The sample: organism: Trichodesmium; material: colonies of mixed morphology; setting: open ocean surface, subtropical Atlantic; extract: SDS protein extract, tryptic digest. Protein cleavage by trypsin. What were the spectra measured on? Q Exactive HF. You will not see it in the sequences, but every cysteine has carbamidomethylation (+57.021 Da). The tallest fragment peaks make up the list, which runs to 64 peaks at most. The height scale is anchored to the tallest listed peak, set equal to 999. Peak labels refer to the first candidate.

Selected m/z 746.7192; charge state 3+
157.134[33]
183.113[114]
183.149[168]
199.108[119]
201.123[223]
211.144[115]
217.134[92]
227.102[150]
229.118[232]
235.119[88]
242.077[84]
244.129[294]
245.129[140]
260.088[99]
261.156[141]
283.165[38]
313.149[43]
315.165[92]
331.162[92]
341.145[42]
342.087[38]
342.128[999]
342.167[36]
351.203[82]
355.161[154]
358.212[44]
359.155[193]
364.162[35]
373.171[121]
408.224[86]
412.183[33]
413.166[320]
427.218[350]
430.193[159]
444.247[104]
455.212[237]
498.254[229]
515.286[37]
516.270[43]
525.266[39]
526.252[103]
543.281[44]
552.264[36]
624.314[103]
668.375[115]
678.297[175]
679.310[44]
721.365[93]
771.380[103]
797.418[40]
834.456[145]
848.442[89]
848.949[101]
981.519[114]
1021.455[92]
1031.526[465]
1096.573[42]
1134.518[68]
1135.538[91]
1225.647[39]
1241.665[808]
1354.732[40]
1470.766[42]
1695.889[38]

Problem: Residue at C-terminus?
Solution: Residue: lysine (K).

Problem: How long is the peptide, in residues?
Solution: It has 20 residues.

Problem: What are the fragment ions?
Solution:
| m/z | ion |
|---|---|
| 261.156 | y2 |
| 408.224 | y3 |
| 668.375 | y5 |
| 797.418 | y6 |
| 1031.526 | y8 |
| 516.270 | y8++ |
| 1241.665 | y10 |
| 1354.732 | y11 |
| 1695.889 | y14 |
| 848.442 | y14++ |
| 229.118 | b2 |
| 373.171 | b4 |
| 543.281 | b6 |
| 721.365 | b14++ |
| 244.129 | y2-NH3 |
| 355.161 | b4-H2O |
| 525.266 | b6-H2O |
| 201.123 | a2 |
| 242.077 | internal DSG-H2O |
| 260.088 | internal DSG |
| 315.165 | internal SGVA |
| 342.128 | internal PED |
| 359.155 | internal DSGV |
| 364.162 | internal PHE |
| 413.166 | internal APED |
| 455.212 | internal PEDI |
| 552.264 | internal PEDIP |
| 624.314 | internal PHEFL |
| 771.380 | internal PHEFLF |
| 848.949 | y14++ isotope |

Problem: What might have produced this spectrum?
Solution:
#1 LDSGVAPEDIPLPHEFLFNK (high)